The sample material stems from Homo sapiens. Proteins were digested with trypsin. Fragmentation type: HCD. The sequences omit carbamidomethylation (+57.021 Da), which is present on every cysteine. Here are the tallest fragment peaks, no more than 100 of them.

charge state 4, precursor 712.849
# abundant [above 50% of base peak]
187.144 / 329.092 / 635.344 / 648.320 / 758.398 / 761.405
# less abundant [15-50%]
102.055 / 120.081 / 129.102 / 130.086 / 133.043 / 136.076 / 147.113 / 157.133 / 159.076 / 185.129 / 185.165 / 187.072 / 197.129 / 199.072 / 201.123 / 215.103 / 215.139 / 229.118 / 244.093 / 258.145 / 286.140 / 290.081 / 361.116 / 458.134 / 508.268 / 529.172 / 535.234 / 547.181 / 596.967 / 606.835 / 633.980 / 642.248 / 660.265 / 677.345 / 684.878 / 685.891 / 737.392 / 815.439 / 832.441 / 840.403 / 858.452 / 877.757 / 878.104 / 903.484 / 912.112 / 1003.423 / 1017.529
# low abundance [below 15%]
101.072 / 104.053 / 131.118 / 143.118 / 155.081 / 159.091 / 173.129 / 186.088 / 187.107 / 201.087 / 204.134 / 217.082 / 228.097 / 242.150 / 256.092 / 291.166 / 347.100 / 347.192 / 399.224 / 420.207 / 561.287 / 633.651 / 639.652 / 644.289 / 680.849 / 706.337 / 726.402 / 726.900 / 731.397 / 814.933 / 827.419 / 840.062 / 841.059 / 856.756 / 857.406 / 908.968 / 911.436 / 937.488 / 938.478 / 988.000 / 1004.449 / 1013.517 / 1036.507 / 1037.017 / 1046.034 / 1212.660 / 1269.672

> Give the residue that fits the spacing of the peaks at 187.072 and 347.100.
The residue mass of cysteine (C) with carbamidomethylation is 160.031, which matches the gap of 160.028.

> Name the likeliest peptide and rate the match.
EGCEAIVDTGTSLM[Oxidation]VGPVDEVRELQK, 0.99

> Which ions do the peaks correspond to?
* 101.072 = Q immonium
* 102.055 = a(1)+
* 104.053 = M immonium
* 129.102 = y(1)-H2O+
* 130.086 = y(1)-NH3+
* 133.043 = C(cam) immonium
* 147.113 = y(1)+
* 159.076 = a(2)+
* 187.072 = b(2)+
* 258.145 = y(2)-NH3+
* 329.092 = b(3)-H2O+
* 347.100 = b(3)+
* 361.116 = int CEA
* 399.224 = int AIVD
* 458.134 = b(4)-H2O+
* 529.172 = b(5)-H2O+
* 547.181 = b(5)+
* 606.835 = y(10)++
* 635.344 = y(11)++
* 642.248 = b(6)-H2O+
* 660.265 = b(6)+
* 684.878 = y(12)++
* 758.398 = y(13)++
* 814.933 = y(14)++
* 815.439 = y(14)++ iso1
* 858.452 = y(15)++
* 908.968 = y(16)++
* 937.488 = y(17)++
* 988.000 = y(18)++
* 1036.507 = y(19)-H2O++
* 1037.017 = y(19)-NH3++
* 1212.660 = y(10)+
* 1269.672 = y(11)+

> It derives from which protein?
Cathepsin D (CTSD, P07339), residues 288 to 313.